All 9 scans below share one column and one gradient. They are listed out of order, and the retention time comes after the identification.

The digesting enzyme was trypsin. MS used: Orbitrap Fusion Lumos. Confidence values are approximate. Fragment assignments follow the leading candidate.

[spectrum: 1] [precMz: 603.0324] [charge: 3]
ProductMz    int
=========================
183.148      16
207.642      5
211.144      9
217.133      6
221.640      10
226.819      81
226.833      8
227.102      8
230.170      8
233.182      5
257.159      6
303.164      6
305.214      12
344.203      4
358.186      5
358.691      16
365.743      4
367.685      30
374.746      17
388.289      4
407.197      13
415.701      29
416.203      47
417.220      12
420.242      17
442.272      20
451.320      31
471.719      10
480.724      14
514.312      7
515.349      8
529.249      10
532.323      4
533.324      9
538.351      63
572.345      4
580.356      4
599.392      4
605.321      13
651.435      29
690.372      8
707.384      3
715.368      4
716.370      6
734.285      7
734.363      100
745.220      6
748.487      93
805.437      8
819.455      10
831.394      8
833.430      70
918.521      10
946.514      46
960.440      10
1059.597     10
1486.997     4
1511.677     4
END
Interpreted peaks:
mz,ion
451.320,y1 +K[+304.2071]
538.351,y2 +S
651.435,y3 +L
748.487,y4 +P
374.746,y4^2+
420.242,b1 +[+304.2071]-N[+0.9840]
605.321,b3 +GQ
734.363,b4 +E
833.430,b5 +V
946.514,b6 +L
1059.597,b7 +I
365.743,y4-H2O^2+
805.437,a5
918.521,a6
183.148,internal IP-CO
211.144,internal IP
305.214,tag ion
Match: [+304.2071]-N[+0.9840]GQEVLIPLSK[+304.2071] - 0.99
Recorded at 75.5 min

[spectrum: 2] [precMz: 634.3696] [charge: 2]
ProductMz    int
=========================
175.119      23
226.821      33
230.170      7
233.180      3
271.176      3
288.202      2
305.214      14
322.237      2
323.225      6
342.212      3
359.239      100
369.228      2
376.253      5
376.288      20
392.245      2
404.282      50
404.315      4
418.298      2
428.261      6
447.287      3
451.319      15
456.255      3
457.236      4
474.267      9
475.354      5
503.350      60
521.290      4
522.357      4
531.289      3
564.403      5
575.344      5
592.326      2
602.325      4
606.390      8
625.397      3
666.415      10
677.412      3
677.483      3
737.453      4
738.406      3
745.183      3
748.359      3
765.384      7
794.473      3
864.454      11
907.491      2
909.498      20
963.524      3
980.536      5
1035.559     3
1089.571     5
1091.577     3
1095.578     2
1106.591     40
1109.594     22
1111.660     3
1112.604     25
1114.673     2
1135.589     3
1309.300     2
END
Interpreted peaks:
mz,ion
175.119,y1 +R
288.202,y2 +L
359.239,y3 +A
474.267,y4 +N[+0.9840]
531.289,y5 +G
602.325,y6 +A
765.384,y7 +Y
864.454,y8 +V
404.282,b1 +[+304.2071]-V
503.350,b2 +V
666.415,b3 +Y
737.453,b4 +A
794.473,b5 +G
909.498,b6 +N[+0.9840]
980.536,b7 +A
271.176,y2-NH3
342.212,y3-NH3
456.255,y4-H2O
457.236,y4-NH3
748.359,y7-NH3
376.288,a1
475.354,a2
305.214,tag ion
Match: [+304.2071]-VVYAGN[+0.9840]ALR - 0.99
Recorded at 56.0 min

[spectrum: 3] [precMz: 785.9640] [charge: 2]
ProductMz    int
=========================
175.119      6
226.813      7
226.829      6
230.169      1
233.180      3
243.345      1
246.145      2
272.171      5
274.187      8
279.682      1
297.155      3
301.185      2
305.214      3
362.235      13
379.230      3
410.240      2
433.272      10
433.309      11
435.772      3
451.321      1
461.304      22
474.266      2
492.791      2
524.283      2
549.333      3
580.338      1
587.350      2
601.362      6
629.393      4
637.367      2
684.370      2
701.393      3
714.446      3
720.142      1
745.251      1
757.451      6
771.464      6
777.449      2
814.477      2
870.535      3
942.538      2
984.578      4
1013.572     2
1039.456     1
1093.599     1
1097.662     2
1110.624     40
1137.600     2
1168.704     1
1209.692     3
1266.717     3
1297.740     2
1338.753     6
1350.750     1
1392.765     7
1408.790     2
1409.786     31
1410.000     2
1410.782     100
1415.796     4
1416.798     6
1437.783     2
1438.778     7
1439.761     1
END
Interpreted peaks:
mz,ion
175.119,y1 +R
274.187,y2 +V
474.266,y4 +AE
587.350,y5 +I
701.393,y6 +N
814.477,y7 +I
942.538,y8 +Q
1013.572,y9 +A
1110.624,y10 +P
1209.692,y11 +V
362.235,b1 +[+304.2071]-G
461.304,b2 +V
629.393,b4 +PA
757.451,b5 +Q
870.535,b6 +I
984.578,b7 +N
1097.662,b8 +I
1168.704,b9 +A
1297.740,b10 +E
684.370,y6-NH3
1093.599,y10-NH3
433.309,a2
777.449,prec-NH3^2+
297.155,internal PAQ
410.240,internal PAQI
524.283,internal PAQIN
637.367,internal PAQINI
305.214,tag ion
Match: [+304.2071]-GVPAQINIAEVR - 0.99
Recorded at 65.5 min

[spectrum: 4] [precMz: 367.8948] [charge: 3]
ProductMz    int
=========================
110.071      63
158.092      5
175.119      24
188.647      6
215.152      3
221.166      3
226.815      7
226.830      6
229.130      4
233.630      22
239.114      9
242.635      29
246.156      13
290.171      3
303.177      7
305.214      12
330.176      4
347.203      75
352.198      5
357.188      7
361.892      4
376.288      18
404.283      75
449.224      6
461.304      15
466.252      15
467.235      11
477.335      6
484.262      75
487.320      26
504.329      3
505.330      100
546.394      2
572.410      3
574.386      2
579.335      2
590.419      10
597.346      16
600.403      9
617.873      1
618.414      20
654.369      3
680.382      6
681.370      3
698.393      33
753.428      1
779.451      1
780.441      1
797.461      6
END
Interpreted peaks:
mz,ion
175.119,y1 +R
246.156,y2 +A
347.203,y3 +T
484.262,y4 +H
242.635,y4^2+
597.346,y5 +I
698.393,y6 +T
404.283,b1 +[+304.2071]-V
505.330,b2 +T
618.414,b3 +I
158.092,y1-NH3
229.130,y2-NH3
330.176,y3-NH3
466.252,y4-H2O
467.235,y4-NH3
233.630,y4-H2O^2+
579.335,y5-H2O
290.171,y5-H2O^2+
680.382,y6-H2O
681.370,y6-NH3
487.320,b2-H2O
600.403,b3-H2O
376.288,a1
477.335,a2
590.419,a3
361.892,prec-H2O^3+
239.114,internal HT
352.198,internal TIH
110.071,imm. H
305.214,tag ion
Match: [+304.2071]-VTIHTAR - 0.99
Recorded at 34.9 min

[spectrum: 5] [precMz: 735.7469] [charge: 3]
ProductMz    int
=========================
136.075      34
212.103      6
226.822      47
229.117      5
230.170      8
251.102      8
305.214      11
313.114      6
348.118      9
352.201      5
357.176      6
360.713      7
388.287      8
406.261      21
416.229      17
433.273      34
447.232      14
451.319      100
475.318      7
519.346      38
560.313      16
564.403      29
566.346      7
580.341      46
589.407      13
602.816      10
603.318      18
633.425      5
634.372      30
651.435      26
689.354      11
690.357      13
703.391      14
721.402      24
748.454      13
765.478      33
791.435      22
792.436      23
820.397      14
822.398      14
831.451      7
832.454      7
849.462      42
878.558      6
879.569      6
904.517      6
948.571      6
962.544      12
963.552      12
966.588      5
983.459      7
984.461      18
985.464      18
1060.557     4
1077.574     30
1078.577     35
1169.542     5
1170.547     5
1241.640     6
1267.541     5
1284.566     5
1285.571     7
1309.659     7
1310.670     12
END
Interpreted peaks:
mz,ion
451.319,y1 +K[+304.2071]
564.403,y2 +L
651.435,y3 +S
765.478,y4 +N
878.558,y5 +L
406.261,b1 +[+304.2071]-T
519.346,b2 +I
634.372,b3 +N[+0.9840]
721.402,b4 +S
849.462,b5 +Q
962.544,b6 +L
1077.574,b7 +D
633.425,y3-H2O
748.454,y4-NH3
948.571,y6-NH3
703.391,b4-H2O
831.451,b5-H2O
1309.659,b9-H2O
229.117,internal IN[+0.9840]
251.102,internal YS
357.176,internal QLD
136.075,imm. Y
305.214,tag ion
832.454,b5-H2O M+1
879.569,y5 M+1
963.552,b6 M+1
1078.577,b7 M+1
Match: [+304.2071]-TIN[+0.9840]SQLDYSLNSLK[+304.2071] - 0.99
Recorded at 78.3 min

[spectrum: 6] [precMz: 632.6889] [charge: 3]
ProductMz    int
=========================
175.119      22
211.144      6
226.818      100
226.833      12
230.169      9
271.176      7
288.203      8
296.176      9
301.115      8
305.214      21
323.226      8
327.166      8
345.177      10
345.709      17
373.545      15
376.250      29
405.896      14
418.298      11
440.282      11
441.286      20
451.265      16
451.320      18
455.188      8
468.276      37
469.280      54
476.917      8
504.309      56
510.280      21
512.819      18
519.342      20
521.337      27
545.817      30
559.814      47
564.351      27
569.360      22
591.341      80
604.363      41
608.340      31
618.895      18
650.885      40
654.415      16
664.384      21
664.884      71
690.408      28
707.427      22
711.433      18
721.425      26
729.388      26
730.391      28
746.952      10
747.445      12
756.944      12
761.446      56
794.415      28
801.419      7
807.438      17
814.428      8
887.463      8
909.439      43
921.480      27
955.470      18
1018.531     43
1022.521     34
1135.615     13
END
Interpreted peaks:
mz,ion
175.119,y1 +R
794.415,y7
909.439,y8 +N[+0.9840]
1022.521,y9 +L
1135.615,y10 +I
376.250,b1 +[+304.2071]-A
591.341,b3 +SQ
690.408,b4 +V
761.446,b5 +A
301.115,internal N[+0.9840]AN
305.214,tag ion
Match: [+304.2071]-ASQVAILN[+0.9840]ANYIASR - 0.95
Recorded at 68.8 min

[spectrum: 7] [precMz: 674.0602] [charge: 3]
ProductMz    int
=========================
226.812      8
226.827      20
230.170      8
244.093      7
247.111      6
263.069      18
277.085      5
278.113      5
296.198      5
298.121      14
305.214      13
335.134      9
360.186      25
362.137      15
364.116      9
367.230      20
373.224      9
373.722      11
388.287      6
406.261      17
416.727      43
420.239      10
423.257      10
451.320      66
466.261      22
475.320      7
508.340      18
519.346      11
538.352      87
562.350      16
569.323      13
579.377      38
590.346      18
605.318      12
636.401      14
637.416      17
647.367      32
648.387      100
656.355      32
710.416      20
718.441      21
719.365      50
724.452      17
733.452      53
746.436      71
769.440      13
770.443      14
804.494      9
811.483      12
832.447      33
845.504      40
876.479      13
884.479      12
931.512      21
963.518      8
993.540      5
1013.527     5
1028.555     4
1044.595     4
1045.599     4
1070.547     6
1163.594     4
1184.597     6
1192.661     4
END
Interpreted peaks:
mz,ion
451.320,y1 +K[+304.2071]
508.340,y2 +G
579.377,y3 +A
636.401,y4 +G
733.452,y5 +P
367.230,y5^2+
804.494,y6 +A
420.239,b1 +[+304.2071]-N[+0.9840]
605.318,b3 +GQ
719.365,b4 +N
832.447,b5 +L
931.512,b6 +V
1044.595,b7 +I
562.350,y3-NH3
305.214,tag ion
1045.599,b7 M+1
Match: [+304.2071]-N[+0.9840]GQNLVITAAPGAGK[+304.2071] - 0.98
Recorded at 62.1 min

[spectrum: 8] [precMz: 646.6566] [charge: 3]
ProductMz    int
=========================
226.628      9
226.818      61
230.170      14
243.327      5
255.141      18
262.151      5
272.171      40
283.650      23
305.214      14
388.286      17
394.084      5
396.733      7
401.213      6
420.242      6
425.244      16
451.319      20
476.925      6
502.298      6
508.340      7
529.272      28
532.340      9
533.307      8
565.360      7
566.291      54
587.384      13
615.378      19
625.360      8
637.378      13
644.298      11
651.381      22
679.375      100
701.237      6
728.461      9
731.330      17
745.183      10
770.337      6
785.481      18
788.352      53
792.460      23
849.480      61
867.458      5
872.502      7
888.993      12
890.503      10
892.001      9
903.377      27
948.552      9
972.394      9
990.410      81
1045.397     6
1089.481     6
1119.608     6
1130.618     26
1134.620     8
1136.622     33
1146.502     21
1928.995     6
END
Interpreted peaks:
mz,ion
272.171,y2 +PR
401.213,y3 +E
529.272,y4 +Q
644.298,y5 +D
731.330,y6 +S
788.352,y7 +G
903.377,y8 +N[+0.9840]
990.410,y9 +S
1089.481,y10 +V
1146.502,y11 +G
566.291,b3 +[+304.2071]-M[+15.9949]GG
679.375,b4 +L
792.460,b5 +L
849.480,b6 +G
948.552,b7 +V
770.337,y7-H2O
972.394,y9-H2O
615.378,b4-CH4SO
728.461,b5-CH4SO
785.481,b6-CH4SO
651.381,a4
305.214,tag ion
Match: [+304.2071]-M[+15.9949]GGLLGVSN[+0.9840]GSDQEPR - 0.99
Recorded at 58.2 min

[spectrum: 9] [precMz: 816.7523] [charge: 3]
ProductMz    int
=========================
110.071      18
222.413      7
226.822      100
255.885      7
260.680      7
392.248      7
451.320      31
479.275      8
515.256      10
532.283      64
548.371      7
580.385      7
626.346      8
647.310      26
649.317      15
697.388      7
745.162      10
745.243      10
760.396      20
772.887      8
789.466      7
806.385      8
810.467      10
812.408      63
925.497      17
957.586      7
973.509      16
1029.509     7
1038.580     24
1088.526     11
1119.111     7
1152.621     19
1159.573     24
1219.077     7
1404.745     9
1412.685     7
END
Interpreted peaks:
mz,ion
532.283,y4
647.310,y5 +N[+0.9840]
760.396,y6 +I
973.509,y8 +NV
1088.526,y9 +D
1159.573,y10 +A
392.248,b1 +[+304.2071]-S
479.275,b2 +S
626.346,b3 +F
697.388,b4 +A
812.408,b5 +D
925.497,b6 +I
1038.580,b7 +L
1152.621,b8 +N
515.256,y4-NH3
110.071,imm. H
Match: [+304.2071]-SSFADILNHADNVIN[+0.9840]QQTR - 0.98
Recorded at 77.7 min